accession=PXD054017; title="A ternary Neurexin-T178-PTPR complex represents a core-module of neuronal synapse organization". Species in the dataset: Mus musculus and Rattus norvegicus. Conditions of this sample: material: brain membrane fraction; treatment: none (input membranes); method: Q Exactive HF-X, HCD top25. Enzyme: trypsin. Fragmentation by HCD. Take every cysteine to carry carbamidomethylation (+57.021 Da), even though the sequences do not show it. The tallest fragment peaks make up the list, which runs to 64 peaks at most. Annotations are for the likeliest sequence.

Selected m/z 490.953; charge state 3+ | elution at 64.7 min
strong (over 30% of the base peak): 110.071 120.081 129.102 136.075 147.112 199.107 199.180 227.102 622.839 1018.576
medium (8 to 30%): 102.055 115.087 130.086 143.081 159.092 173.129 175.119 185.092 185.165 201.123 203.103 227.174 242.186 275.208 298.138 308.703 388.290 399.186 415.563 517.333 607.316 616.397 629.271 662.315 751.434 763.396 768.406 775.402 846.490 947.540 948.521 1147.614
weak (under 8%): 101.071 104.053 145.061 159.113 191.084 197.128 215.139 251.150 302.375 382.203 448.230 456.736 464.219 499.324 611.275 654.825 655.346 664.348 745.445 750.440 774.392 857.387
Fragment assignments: y1 +K = 147.112, y2 +K = 275.208, y3 +I = 388.290, y4 +E = 517.333, y5 +V = 616.397, y5(2+) = 308.703, y6 +E = 745.445, y7 +T = 846.490, y8 +T = 947.540, y9 +A = 1018.576, y10 +E = 1147.614, y11(2+) +P = 622.839, y11(3+) = 415.563, b2 +LL = 227.174, y1-H2O = 129.102, y1-NH3 = 130.086, y4-H2O = 499.324, a2 = 199.180, internal PEA = 298.138, internal PEAT = 399.186, internal PEATTE = 629.271, imm E = 102.055
Call: LLPEATTEVEIKK 0.99
PTMs: none
Monoisotopic mass: 1469.8341 Da
Backbone bonds with an ion: 11 of 12
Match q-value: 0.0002
Neutral mass: 1469.837 Da